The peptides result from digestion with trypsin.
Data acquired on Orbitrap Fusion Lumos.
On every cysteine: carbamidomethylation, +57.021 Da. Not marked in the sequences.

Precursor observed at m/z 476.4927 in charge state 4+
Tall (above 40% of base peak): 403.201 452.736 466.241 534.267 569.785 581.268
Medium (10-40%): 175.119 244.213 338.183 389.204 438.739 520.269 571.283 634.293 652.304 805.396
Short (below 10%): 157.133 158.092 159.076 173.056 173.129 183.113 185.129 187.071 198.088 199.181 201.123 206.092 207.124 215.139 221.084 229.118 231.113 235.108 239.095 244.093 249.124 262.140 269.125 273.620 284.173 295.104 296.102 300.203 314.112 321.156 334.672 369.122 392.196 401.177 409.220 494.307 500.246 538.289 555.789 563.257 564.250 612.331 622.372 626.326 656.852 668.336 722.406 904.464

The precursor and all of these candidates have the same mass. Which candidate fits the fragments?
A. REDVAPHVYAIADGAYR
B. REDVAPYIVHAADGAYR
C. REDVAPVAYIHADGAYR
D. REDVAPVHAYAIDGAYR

Answer: A (REDVAPHVYAIADGAYR). The counts of b and y ions that match are 18 for A, 12 for B, 12 for C and 13 for D.

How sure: 0.99
Marked peaks:
  175.119 y1
  338.183 y2
  409.220 y3
  466.241 y4
  581.268 y5
  652.304 y6
  401.177 b3
  500.246 b4
  571.283 b5
  668.336 b6
  334.672 b6++
  805.396 b7
  403.201 b7++
  904.464 b8
  452.736 b8++
  534.267 b9++
  569.785 b10++
  626.326 b11++
  158.092 y1-NH3
  321.156 y2-NH3
  392.196 y3-NH3
  563.257 y5-H2O
  634.293 y6-H2O
  269.125 b2-NH3
  157.133 int AI-CO
  159.076 int AD-CO
  173.056 int DG
  185.129 int AI
  187.071 int AD
  235.108 int YA
  244.093 int ADG